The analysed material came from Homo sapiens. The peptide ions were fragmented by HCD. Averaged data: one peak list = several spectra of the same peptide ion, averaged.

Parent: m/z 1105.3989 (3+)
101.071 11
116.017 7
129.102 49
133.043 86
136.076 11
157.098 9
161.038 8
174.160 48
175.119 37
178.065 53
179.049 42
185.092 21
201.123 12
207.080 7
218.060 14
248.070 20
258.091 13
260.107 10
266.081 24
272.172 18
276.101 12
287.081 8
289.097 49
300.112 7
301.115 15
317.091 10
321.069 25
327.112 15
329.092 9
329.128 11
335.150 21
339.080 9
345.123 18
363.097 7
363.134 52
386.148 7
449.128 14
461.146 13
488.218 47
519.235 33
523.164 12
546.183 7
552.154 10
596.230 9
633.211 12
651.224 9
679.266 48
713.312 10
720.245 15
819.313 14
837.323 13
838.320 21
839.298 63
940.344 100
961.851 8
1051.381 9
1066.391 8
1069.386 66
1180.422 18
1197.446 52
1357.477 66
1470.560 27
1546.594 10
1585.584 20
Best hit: VSSC(+57.02)C(+57.02)GSVC(+57.02)SDQGC(+57.02)GQDLC(+57.02)QETC(+57.02)C(+57.02)RPSC(+57.02) (prob. 99%)
Calculated monoisotopic mass: 3313.1749 Da
Share of listed intensity explained: 65%
Taxon: Homo sapiens
Explained peaks:
101.071 11 imm. Q
116.017 7 ?
129.102 49 ?
133.043 86 imm. C(cam)
136.076 11 ?
157.098 9 internal-PS-CO
161.038 8 y1-H2O+
174.160 48 ?
175.119 37 ?
178.065 53 ?
179.049 42 y1+
185.092 21 internal-PS
201.123 12 ?
207.080 7 ?
218.060 14 internal-C(+57.02)G
248.070 20 y2-H2O+
258.091 13 ?
260.107 10 internal-VC(+57.02)
266.081 24 y2+
272.172 18 ?
276.101 12 ?
287.081 8 ?
289.097 49 internal-C(+57.02)Q
300.112 7 ?
301.115 15 internal-DQG
317.091 10 ?
321.069 25 internal-C(+57.02)C(+57.02)
327.112 15 ?
329.092 9 ?
329.128 11 ?
335.150 21 ?
339.080 9 ?
345.123 18 y3-H2O+
363.097 7 internal-C(+57.02)SD
363.134 52 y3+
386.148 7 ?
449.128 14 ?
461.146 13 internal-DQGC(+57.02)
488.218 47 ?
519.235 33 y4+
523.164 12 ?
546.183 7 ?
552.154 10 ?
596.230 9 ?
633.211 12 b6-H2O+
651.224 9 b6+
679.266 48 y5+
713.312 10 ?
720.245 15 b7-H2O+
819.313 14 b8-H2O+
837.323 13 b8+
838.320 21 ?
839.298 63 y6+
940.344 100 y7+
961.851 8 ?
1051.381 9 y8-H2O+
1066.391 8 ?
1069.386 66 y8+
1180.422 18 y9-NH3+
1197.446 52 y9+
1357.477 66 y10+
1470.560 27 y11+
1546.594 10 ?
1585.584 20 y12+